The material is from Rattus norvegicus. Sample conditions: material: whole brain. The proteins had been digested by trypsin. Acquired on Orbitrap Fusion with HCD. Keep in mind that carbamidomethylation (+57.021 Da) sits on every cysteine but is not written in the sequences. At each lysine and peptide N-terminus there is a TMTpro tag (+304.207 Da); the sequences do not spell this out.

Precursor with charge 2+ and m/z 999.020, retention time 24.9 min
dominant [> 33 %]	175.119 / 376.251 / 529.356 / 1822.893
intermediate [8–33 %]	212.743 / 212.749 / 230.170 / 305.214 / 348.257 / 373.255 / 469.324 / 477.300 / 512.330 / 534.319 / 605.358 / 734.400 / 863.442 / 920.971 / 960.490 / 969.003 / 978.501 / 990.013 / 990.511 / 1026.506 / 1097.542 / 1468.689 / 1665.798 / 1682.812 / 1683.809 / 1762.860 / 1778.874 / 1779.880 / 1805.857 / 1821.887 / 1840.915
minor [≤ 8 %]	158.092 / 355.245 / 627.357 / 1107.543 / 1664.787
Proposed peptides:
- ATGAEEYAQQDVVRR	confident, 99%
Modified residues: only the fixed ones | Chemical formula: C78[13C]7H138N24[15N]2O29 | Share of listed intensity explained: 56% | Bond coverage: 10 of 14 | From protein: 2',3'-cyclic-nucleotide 3'-phosphodiesterase (Cnp, P13233) | Location: 261-275
Assignments: 175.12 y(1), 529.36 y(4), 376.25 b(1), 477.30 b(2), 534.32 b(3), 605.36 b(4), 734.40 b(5), 863.44 b(6), 1026.51 b(7), 1097.54 b(8), 1468.69 b(11), 158.09 y(1)-NH3, 512.33 y(4)-NH3, 627.36 y(5)-NH3, 348.26 a(1), 990.01 p-H2O(2+), 990.51 p-NH3(2+), 355.25 int. VVR, 305.21 tag ion